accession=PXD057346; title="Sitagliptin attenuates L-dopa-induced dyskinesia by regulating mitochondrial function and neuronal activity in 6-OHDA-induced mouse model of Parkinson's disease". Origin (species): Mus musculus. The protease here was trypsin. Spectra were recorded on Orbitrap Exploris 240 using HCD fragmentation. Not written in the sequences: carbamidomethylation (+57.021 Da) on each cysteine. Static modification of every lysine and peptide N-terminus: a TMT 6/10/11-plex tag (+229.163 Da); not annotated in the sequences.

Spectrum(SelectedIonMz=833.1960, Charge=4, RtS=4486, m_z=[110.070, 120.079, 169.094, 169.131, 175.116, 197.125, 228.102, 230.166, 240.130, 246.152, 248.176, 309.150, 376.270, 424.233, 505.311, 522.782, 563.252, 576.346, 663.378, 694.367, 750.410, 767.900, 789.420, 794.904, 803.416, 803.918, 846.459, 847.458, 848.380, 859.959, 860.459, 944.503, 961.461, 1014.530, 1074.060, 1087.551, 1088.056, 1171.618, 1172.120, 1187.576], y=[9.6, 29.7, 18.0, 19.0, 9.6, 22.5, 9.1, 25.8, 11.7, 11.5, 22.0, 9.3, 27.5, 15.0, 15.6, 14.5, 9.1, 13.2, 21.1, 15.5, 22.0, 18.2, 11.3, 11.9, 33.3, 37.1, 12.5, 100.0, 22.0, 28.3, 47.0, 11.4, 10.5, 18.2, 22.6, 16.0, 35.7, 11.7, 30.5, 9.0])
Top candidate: RRGSGSVDETLFALPAASEPVIPSSAEK 90%
Mods: only the fixed ones | Chemical formula: C140[13C]8H243N37[15N]2O47 | Mass error: -14.5 ppm | Cleavages seen: 12 of 27 | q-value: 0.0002 | Protein match: Reticulon-4 (Rtn4, Q99P72) | Location: 162-189 | Observed mass: 3328.755 Da | Residues whose order the peaks leave open: R1-D8, E9-L11, P15-E19, P20-I22
Matched peaks: 120.079 immonium F, 169.094 int(PA), 169.131 int(PV-28), 197.125 int(PV), 230.166 cleaved tag, 240.130 int(PAA), 376.270 y1, 424.233 y6(2+), 505.311 y2, 522.782 b8(2+), 576.346 y3, 663.378 y4, 694.367 b11(2+), 750.410 y5, 767.900 b12(2+), 794.904 b13-17(2+), 803.416 b13(2+), 803.918 b13(2+) iso1, 847.458 y6, 859.959 b14(2+), 860.459 b14(2+) iso1, 1014.530 b18-17(2+), 1087.551 b19(2+), 1088.056 b19(2+) iso1